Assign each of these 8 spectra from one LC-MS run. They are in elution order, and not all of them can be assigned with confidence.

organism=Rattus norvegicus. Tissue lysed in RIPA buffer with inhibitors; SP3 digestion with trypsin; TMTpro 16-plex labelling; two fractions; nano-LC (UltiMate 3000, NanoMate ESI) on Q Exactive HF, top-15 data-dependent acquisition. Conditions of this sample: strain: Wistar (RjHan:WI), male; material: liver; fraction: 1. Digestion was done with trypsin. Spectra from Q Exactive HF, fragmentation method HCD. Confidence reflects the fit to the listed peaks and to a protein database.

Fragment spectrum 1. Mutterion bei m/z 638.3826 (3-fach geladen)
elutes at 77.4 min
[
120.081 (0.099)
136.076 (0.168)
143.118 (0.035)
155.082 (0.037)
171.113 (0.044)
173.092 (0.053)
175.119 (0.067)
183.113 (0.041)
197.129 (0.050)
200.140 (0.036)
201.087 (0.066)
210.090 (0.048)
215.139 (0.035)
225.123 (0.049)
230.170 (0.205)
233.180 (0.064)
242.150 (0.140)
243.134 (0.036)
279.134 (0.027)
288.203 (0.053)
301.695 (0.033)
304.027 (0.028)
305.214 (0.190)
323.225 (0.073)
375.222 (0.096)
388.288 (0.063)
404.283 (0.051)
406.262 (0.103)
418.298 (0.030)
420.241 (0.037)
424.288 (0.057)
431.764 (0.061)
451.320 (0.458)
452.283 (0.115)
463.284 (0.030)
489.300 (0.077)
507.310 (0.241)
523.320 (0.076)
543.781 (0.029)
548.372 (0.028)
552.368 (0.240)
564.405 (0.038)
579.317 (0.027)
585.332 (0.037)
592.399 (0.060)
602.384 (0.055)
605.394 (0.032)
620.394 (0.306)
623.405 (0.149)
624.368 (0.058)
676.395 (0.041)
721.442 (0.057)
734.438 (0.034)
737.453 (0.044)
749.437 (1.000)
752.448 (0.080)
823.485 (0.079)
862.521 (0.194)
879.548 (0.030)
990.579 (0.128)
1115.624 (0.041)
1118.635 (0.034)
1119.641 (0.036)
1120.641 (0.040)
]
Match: [TMTpro]-TTIELQVAEATK[TMTpro] selected as M+1
P(correct): 99%
Elemental formula: C72[13C]14H148N16[15N]4O27
Share of listed intensity explained: 66%
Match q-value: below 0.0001
Protein: Polymeric immunoglobulin receptor (Pigr, P15083)
Interpreted peaks:
143.118  internal VA-CO
155.082  internal AT-H2O
171.113  internal VA
173.092  internal AT
197.129  internal TI-H2O
201.087  internal AE
215.139  internal TI
225.123  internal IE-H2O
242.150  internal LQ
243.134  internal IE
305.214  whole tag
406.262  b1
451.320  y1
489.300  b2-H2O
507.310  b2
552.368  y2
592.399  a3
602.384  b3-H2O
605.394  y3-H2O
620.394  b3
623.405  y3
721.442  a4
734.438  y4-H2O
749.437  b4
752.448  y4
823.485  y5
862.521  b5
990.579  b6

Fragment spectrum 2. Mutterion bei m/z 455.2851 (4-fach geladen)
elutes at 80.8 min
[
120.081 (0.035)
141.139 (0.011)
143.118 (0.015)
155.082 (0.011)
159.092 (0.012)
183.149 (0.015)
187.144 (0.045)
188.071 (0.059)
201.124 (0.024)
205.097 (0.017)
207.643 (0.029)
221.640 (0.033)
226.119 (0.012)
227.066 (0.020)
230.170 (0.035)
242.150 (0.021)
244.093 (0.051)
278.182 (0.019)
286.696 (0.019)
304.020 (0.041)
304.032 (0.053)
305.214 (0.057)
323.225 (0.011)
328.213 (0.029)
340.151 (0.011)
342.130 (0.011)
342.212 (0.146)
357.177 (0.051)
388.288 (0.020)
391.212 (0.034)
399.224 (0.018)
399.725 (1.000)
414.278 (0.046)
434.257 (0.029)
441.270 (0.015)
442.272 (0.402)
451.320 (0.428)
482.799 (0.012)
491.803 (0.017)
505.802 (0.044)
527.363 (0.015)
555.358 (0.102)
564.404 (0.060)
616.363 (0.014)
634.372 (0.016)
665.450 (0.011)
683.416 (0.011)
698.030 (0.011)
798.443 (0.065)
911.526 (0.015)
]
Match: [TMTpro]-HIQDIVAATLK[TMTpro] selected as M+1
P(correct): 99%
Elemental formula: C70[13C]14H143N17[15N]4O22
Share of listed intensity explained: 80%
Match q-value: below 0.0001
Protein: Aldehyde oxidase 1 (Aox1, Q9Z0U5)
Interpreted peaks:
221.640  b1²⁺
242.150  internal IQ
244.093  internal QD
278.182  b2²⁺
305.214  whole tag
342.212  b3²⁺
357.177  internal IQD
391.212  b4-NH3²⁺
399.224  internal DIVA
399.725  b4²⁺
414.278  a1
442.272  b1
451.320  y1
505.802  b6²⁺
527.363  a2
555.358  b2
564.404  y2
665.450  y3
683.416  b3
798.443  b4
911.526  b5

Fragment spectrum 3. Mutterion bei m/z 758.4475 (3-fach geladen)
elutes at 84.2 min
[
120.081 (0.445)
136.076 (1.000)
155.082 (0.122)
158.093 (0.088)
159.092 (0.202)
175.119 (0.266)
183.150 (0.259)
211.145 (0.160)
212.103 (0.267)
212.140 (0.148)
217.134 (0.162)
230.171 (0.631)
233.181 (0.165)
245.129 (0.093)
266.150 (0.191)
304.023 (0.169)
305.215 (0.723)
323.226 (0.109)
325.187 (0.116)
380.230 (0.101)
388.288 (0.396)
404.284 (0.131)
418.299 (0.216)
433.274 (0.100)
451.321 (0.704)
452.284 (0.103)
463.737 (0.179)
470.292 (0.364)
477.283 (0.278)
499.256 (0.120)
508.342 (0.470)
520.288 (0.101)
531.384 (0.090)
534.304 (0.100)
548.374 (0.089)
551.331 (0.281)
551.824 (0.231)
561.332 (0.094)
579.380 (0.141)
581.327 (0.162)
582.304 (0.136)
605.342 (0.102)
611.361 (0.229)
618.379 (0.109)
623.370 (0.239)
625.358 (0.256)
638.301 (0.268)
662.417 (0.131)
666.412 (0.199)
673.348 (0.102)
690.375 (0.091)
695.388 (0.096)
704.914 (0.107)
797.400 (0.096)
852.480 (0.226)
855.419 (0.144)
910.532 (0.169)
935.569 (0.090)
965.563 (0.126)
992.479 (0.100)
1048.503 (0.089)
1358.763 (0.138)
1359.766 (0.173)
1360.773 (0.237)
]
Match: [TMTpro]-K[TMTpro]SDYFLPFSAGK[TMTpro] selected as M+1
P(correct): 50%
Could also be: [TMTpro]-K[TMTpro]SDYFIPFSAGK[TMTpro] selected as M+1 (prob. 50%)
The sequence fits with Ile and with Leu.
Interpreted peaks under the best match:
120.081  imm(F)
136.076  imm(Y)
305.215  whole tag
451.321  y1
470.292  b3²⁺
508.342  y2
551.824  b4²⁺
579.380  y3
625.358  b5²⁺
666.412  y4
910.532  y6

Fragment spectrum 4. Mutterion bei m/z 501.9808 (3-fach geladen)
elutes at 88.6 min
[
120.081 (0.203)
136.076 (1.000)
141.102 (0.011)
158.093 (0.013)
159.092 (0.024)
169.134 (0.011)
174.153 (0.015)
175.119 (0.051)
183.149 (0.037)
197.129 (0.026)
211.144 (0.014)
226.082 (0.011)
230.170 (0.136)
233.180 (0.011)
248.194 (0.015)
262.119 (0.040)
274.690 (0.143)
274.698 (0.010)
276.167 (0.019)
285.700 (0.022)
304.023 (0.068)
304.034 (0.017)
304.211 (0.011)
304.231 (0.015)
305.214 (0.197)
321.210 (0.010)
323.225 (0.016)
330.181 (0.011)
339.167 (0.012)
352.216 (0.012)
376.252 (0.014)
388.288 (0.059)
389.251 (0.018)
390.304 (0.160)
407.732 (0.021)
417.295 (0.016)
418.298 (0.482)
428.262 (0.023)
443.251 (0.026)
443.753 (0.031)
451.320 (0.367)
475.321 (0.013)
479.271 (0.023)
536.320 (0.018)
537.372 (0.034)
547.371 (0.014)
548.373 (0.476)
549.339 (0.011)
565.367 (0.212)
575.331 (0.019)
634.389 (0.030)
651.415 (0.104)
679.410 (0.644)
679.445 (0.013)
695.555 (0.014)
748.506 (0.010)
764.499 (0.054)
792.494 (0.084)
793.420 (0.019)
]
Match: [TMTpro]-IFNLYPK[TMTpro] selected as M+1
P(correct): 98%
Elemental formula: C61[13C]14H117N11[15N]4O16
Share of listed intensity explained: 81%
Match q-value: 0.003
Protein: Dihydropyrimidinase (Dpys, Q63150)
Interpreted peaks:
120.081  imm(F)
136.076  imm(Y)
262.119  internal FN
274.690  y2²⁺
305.214  whole tag
390.304  a1
418.298  b1
451.320  y1
537.372  a2
548.373  y2
565.367  b2
651.415  a3
679.410  b3
764.499  a4
792.494  b4

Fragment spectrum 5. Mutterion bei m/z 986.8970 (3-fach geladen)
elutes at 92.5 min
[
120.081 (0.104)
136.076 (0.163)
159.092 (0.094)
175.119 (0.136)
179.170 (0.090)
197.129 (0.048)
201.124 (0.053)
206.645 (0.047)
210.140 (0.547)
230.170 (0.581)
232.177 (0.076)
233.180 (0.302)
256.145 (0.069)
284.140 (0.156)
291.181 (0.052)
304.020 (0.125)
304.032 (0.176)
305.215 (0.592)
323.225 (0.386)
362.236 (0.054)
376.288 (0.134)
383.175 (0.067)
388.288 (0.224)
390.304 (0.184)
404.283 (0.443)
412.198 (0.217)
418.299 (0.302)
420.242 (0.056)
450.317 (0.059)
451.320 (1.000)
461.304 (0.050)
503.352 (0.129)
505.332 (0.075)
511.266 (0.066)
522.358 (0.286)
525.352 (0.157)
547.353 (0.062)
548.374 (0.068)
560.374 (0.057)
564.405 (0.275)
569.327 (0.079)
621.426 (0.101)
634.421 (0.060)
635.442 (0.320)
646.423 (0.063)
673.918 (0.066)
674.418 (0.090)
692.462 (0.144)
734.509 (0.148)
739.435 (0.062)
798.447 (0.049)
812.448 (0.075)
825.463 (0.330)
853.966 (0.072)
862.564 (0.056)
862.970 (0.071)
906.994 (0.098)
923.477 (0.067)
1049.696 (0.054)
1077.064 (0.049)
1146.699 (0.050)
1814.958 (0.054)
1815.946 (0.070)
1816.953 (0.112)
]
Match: [TMTpro]-VVGGK[TMTpro]PAEMGDYPWQVAIK[TMTpro] selected as M+1
P(correct): 99%
Elemental formula: C118[13C]21H220N26[15N]6O35S
Share of listed intensity explained: 46%
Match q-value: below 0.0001
Protein: Complement factor I (Cfi, Q9WUW3)
Interpreted peaks:
136.076  imm(Y)
159.092  imm(W)
305.215  whole tag
376.288  a1
404.283  b1
412.198  internal PWQ
451.320  y1
503.352  b2
511.266  internal PWQV
525.352  b5²⁺
547.353  internal GGK[TMTpro]
560.374  b3
564.405  y2
635.442  y3
646.423  internal VGGK[TMTpro]
673.918  b8²⁺
674.418  b8²⁺ M+1
734.509  y4
739.435  b9²⁺
825.463  b11²⁺
862.564  y5
906.994  b12²⁺
1049.696  b5

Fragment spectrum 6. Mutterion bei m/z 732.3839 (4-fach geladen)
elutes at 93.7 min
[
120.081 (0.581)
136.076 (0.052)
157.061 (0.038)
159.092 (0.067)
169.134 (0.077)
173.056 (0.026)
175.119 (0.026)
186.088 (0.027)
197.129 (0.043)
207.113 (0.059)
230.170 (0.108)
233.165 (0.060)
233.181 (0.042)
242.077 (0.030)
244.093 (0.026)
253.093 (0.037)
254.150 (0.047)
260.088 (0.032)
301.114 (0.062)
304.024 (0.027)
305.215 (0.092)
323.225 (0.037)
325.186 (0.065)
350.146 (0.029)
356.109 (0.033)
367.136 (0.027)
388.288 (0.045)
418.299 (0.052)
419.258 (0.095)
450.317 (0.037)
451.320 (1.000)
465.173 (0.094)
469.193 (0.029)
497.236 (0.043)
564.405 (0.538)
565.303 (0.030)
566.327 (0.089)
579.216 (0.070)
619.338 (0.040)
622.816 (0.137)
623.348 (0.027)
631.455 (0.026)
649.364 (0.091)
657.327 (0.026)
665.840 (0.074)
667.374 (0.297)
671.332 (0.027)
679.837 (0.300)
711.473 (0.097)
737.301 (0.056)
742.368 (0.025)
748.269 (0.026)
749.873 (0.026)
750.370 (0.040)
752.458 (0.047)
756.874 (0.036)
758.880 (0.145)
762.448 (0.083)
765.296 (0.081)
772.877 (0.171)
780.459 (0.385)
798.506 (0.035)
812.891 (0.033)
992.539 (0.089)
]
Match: [TMTpro]-NFTIPDHDNWPVGAGDSSFIK[TMTpro] selected as M+1
P(correct): 99%
Elemental formula: C121[13C]14H199N29[15N]4O39
Share of listed intensity explained: 81%
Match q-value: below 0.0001
Protein: Peroxisomal trans-2-enoyl-CoA reductase (Pecr, Q9WVK3)
Interpreted peaks:
120.081  imm(F)
159.092  imm(W)
169.134  internal PV-CO
173.056  internal GD
186.088  internal GAG
197.129  internal PV
242.077  internal GDS-H2O
244.093  internal AGD
253.093  internal DH
254.150  internal PVG
260.088  internal GDS
301.114  internal GAGD
305.215  whole tag
325.186  internal PVGA
350.146  internal PDH
367.136  internal HDN
419.258  b1
451.320  y1
465.173  internal PDHD
497.236  internal PVGAGD
564.405  y2
565.303  b7²⁺
566.327  b2
579.216  internal PDHDN
622.816  b8²⁺
649.364  b3-H2O
667.374  b3
679.837  b9²⁺
711.473  y3
752.458  a4
762.448  b4-H2O
765.296  internal PDHDNW
772.877  b10²⁺
780.459  b4
798.506  y4
812.891  b11-NH3²⁺
992.539  b6

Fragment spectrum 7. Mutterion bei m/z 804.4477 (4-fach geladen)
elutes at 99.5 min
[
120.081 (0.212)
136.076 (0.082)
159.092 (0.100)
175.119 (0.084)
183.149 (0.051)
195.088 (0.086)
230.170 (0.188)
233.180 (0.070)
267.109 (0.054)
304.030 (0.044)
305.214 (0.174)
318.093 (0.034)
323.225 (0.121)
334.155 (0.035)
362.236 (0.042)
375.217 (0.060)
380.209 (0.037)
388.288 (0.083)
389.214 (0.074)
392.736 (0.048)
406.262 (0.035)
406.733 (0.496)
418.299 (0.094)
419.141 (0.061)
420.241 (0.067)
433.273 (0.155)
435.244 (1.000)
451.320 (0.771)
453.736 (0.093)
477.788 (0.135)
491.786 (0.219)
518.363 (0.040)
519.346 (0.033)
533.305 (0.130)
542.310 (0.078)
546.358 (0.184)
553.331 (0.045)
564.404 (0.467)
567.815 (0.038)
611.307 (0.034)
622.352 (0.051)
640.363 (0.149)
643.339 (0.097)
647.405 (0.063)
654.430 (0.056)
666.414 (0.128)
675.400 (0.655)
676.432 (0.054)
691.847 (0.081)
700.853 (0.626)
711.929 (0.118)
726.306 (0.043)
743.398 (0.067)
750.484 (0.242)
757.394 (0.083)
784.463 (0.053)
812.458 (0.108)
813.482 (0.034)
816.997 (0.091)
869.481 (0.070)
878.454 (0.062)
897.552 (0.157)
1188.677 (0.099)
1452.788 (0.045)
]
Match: [TMTpro]-GALEHGITSDDIFWLK[TMTpro]ESPGK[TMTpro] selected as M+2
P(correct): 90%
Elemental formula: C128[13C]21H233N29[15N]6O42
Share of listed intensity explained: 63%
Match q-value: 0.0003
Protein: Thioredoxin reductase 2, mitochondrial (Txnrd2, Q9Z0J5)
Interpreted peaks:
120.081  imm(F)
159.092  imm(W)
195.088  internal HG
267.109  internal EH
305.214  whole tag
318.093  internal SDD
334.155  internal FW
362.236  b1
406.733  b5²⁺
419.141  internal TSDD
433.273  b2
435.244  b6²⁺
451.320  y1
491.786  b7²⁺
518.363  a3
533.305  b8-H2O²⁺
542.310  b8²⁺
546.358  b3
643.339  b10²⁺
647.405  a4
675.400  b4
691.847  b11-H2O²⁺
700.853  b11²⁺
757.394  b12²⁺
784.463  a5
812.458  b5
869.481  b6

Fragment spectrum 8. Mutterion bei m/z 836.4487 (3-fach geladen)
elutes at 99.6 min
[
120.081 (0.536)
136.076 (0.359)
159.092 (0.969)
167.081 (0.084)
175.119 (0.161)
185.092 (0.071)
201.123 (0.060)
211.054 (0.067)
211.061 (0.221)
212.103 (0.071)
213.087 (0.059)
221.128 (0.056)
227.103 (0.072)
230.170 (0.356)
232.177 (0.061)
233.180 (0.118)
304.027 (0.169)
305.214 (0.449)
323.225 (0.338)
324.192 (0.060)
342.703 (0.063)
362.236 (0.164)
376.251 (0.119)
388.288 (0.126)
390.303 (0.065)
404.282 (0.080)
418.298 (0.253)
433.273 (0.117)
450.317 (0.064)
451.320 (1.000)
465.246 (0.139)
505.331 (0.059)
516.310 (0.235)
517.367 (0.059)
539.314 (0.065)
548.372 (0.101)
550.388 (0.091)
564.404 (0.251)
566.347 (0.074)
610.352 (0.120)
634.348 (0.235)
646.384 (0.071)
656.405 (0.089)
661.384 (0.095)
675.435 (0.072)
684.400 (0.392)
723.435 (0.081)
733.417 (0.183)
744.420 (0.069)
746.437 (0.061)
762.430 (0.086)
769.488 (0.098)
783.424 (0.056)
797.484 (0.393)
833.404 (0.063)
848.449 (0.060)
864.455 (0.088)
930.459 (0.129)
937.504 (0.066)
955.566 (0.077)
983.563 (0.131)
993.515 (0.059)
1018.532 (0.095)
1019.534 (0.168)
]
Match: [TMTpro]-AYAISGPTVQNGLPPFNWNR selected as M+1
P(correct): 35%
Interpreted peaks:
120.081  imm(F)
136.076  imm(Y)
159.092  imm(W)
175.119  y1
305.214  whole tag
376.251  b1
539.314  b2
610.352  b3
723.435  b4
833.404  y6
930.459  y7